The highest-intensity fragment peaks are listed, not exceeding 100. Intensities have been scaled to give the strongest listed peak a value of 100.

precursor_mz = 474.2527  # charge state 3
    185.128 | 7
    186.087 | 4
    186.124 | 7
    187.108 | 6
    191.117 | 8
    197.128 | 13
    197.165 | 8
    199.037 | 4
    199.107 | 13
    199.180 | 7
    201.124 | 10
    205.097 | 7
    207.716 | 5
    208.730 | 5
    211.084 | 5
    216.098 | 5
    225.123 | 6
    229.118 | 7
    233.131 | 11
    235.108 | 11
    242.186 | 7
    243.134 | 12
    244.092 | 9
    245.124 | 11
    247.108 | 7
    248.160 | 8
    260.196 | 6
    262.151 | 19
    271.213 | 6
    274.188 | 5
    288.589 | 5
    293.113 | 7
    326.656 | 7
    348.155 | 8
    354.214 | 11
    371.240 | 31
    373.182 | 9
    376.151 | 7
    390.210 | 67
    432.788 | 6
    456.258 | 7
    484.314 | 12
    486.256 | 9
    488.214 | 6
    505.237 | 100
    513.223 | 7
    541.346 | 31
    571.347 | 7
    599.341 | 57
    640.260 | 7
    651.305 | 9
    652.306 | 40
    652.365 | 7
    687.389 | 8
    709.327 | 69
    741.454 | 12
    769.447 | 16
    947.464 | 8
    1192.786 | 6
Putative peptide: KIEIDLGFDQSR
Confidence: 0.99
Modifications: none
Theoretical neutral mass: 1419.7358 Da
Explained intensity: 61%
Cleavages seen: 8 of 11
Source protein: Magnesium-protoporphyrin IX monomethyl ester oxidative cyclase, 66 kDa subunit (bchE, H2VFK1)
Position in protein: 477-488
Organism: Chlorobaculum tepidum
Precursor neutral mass: 1419.736 Da
Order not fixed by the main ion series: K1-I2, E3-I4, S11-R12
Fragment matches:
505.237	y4+
709.327	y6+
390.210	y3+
599.341	b5+
652.306	y5+
262.151	y2+
769.447	b7+
741.454	a7+
484.314	b4+
243.134	internal-IE
245.124	y2-NH3+
201.124	internal-ID-CO
373.182	y3-NH3+
244.092	internal-DQ
205.097	internal-GF
229.118	internal-ID
326.656	y5++
571.347	a5+
242.186	b2+
488.214	y4-NH3+
225.123	internal-IE-H2O
216.098	internal-QS

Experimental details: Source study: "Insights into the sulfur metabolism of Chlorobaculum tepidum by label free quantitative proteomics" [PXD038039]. The sample was obtained from Chlorobaculum tepidum TLS. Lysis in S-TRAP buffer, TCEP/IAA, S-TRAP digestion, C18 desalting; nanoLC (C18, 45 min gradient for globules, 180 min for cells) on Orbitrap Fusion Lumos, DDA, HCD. Proteins were digested with trypsin. Ion dissociation was performed by HCD.